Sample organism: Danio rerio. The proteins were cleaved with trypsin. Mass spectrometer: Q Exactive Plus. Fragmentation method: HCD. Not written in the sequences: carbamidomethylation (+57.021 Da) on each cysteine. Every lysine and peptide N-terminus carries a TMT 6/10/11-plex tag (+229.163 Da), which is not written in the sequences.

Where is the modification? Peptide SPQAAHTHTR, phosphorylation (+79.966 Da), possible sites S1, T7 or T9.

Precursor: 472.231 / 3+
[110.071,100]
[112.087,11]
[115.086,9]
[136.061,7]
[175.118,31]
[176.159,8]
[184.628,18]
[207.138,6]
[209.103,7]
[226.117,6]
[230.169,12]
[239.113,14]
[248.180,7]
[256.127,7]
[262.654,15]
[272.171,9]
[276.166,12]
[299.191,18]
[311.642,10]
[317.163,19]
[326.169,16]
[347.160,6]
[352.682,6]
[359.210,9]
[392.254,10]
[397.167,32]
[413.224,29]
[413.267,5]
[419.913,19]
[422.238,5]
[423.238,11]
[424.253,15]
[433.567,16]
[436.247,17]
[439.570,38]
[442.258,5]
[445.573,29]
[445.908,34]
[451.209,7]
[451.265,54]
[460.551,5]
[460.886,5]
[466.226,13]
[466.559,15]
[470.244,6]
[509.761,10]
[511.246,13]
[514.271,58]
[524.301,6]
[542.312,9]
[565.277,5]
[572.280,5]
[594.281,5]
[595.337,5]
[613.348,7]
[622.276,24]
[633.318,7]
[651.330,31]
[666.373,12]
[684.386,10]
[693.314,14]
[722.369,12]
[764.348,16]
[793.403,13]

A fit to b1 at 397.167, y4 at 514.271 and y5 at 651.330 is obtained with S1 and not with T7. b1 at 397.167, y4 at 514.271 and y5 at 651.330 can be explained by S1 but not by T9. The answer is S1, corresponding to S[+79.9663]PQAAHTHTR.

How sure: high, 99%
Fragment matches: H immonium 110.071; y4 514.271; p-H3PO4+++ 439.570; b1 397.167; y1 175.118; y5 651.330; y3 413.224; b3 622.276; y5-H2O++ 317.163; b5 764.348; y5++ 326.169; p-H2O+++ iso1 466.559; b4 693.314; HT internal 239.113; y7 793.403; p-H2O+++ 466.226; b5-H3PO4 666.373; y2 276.166; intact tag 230.169; y6 722.369; R-NH3 immonium 112.087; y9++ 509.761; y5-H2O 633.318; AH internal 209.103; b6++ 451.209; y6-H2O++ 352.682; b3-H3PO4 524.301; PQ internal 226.117; b4-H3PO4 595.337; a3 594.281